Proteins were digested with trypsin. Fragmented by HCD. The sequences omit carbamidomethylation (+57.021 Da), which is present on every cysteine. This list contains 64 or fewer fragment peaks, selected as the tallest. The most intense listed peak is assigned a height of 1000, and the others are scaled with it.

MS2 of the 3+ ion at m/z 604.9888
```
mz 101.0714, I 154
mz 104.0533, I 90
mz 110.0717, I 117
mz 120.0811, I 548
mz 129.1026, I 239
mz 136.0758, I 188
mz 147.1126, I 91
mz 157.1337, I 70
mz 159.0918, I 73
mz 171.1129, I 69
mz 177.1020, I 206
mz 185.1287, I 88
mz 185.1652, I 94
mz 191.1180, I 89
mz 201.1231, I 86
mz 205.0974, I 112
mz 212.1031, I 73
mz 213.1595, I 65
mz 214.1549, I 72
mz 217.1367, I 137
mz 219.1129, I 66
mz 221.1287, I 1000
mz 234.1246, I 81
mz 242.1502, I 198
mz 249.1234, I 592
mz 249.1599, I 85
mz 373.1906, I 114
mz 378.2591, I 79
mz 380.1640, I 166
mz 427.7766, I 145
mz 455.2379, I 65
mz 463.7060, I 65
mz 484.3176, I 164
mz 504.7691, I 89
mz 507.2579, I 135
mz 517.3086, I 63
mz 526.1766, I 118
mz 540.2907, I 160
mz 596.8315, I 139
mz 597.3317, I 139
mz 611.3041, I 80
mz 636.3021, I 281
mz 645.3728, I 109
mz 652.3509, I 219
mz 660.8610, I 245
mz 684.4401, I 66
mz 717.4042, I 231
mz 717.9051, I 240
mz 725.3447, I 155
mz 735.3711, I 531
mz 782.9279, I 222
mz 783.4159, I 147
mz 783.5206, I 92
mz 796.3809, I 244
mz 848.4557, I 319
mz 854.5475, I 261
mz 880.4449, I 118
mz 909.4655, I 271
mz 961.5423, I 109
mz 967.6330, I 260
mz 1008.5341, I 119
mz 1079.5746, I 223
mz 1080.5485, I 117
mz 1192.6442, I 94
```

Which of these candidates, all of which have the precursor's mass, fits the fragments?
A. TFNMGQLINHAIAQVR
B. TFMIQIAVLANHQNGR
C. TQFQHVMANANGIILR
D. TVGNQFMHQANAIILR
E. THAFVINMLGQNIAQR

B, which is TFMIQIAVLANHQNGR. b and y ion matches: 2 for A, 16 for B, 0 for C, 1 for D and 1 for E.

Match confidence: firm
Fragment annotation: 221.13 (a2), 249.12 (b2), 120.08 (imm(F)), 909.47 (y8), 660.86 (y12(2+)), 796.38 (y7), 717.91 (y13(2+) 13C), 717.40 (y13(2+)), 1079.57 (y10), 782.93 (y14(2+)), 652.35 (y12-17(2+)), 242.15 (internal IQ), 380.16 (b3), 540.29 (y10(2+)), 725.34 (y6), 101.07 (imm(Q)), 597.33 (y11(2+) 13C), 596.83 (y11(2+)), 1008.53 (y9), 110.07 (imm(H)), 373.19 (internal MIQ), 185.17 (internal VL-28), 1192.64 (y11), 104.05 (imm(M)), 504.77 (y9(2+)), 185.13 (internal IA), 611.30 (y5), 214.15 (internal IQ-28), 157.13 (internal IA-28), 171.11 (internal AV), 213.16 (internal VL), 455.24 (y8(2+))